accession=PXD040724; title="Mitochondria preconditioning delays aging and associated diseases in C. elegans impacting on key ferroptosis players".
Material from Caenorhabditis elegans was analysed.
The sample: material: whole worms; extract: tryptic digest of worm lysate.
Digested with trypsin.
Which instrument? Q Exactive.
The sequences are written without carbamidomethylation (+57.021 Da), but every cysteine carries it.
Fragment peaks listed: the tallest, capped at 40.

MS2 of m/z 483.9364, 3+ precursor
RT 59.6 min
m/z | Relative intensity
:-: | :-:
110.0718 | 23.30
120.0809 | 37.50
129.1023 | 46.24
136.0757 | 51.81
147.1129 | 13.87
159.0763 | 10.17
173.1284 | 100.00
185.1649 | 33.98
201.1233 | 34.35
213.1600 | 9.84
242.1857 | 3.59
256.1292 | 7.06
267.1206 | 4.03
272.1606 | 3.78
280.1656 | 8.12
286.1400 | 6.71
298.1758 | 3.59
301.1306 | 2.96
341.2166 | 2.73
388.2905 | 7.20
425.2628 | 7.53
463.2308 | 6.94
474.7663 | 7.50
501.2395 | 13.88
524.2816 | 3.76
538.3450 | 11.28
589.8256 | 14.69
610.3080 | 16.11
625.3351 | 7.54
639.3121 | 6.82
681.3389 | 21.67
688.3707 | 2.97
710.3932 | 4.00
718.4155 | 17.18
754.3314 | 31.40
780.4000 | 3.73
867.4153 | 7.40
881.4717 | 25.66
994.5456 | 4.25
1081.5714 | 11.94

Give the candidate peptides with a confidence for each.
  SIAPSIYGSADIKK (prob. 0.99)

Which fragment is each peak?
y1 = 147.1129, y3 = 388.2905, y7 = 718.4155, y8 = 881.4717, y9 = 994.5456, y10 = 1081.5714, y11++ = 589.8256, y12++ = 625.3351, b2 = 201.1233, b3 = 272.1606, y1-H2O = 129.1023, a2 = 173.1284, int. SA = 159.0763, int. IK = 242.1857, int. APS = 256.1292, int. PSI-H2O = 280.1656, int. PSI = 298.1758, immonium Y = 136.0757

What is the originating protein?
DNA replication licensing factor mcm-5 (mcm-5, Q21902), residues 337 to 350.